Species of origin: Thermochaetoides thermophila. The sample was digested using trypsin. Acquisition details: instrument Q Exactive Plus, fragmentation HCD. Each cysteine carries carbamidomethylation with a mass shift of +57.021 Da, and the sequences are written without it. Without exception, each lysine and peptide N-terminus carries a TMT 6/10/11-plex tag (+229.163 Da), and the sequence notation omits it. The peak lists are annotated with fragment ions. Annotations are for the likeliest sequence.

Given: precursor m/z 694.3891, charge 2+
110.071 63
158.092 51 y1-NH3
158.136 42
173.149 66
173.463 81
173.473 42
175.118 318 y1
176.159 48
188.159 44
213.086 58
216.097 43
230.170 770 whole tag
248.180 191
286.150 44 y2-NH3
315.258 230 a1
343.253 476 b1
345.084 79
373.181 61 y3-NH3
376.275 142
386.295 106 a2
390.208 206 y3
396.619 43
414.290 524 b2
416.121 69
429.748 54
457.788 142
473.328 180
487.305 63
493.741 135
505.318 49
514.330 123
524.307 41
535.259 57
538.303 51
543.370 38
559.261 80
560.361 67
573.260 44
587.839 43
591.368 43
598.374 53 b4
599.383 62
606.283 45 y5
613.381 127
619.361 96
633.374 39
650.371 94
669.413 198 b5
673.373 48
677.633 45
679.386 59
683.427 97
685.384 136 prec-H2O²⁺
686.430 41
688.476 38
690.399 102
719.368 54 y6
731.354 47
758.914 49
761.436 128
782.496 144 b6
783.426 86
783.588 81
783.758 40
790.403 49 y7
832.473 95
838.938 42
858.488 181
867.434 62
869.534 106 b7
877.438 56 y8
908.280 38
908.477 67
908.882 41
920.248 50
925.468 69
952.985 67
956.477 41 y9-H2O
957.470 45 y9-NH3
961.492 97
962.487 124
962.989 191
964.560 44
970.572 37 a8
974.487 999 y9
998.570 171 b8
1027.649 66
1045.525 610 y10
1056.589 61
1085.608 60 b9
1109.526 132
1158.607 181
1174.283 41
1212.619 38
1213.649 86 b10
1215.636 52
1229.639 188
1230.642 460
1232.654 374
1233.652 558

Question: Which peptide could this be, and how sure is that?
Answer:
1. LAPSALSESQR (99%)
Likely co-fragmented peptide: TKPELPTPAAGGEK [z=3] - 376.275 [y1], 505.318 [y2], 619.361 [y4], 688.476 [b2], 690.399 [y5], 761.436 [y6], 858.488 [y7], 1027.649 [b5], 1056.589 [y9]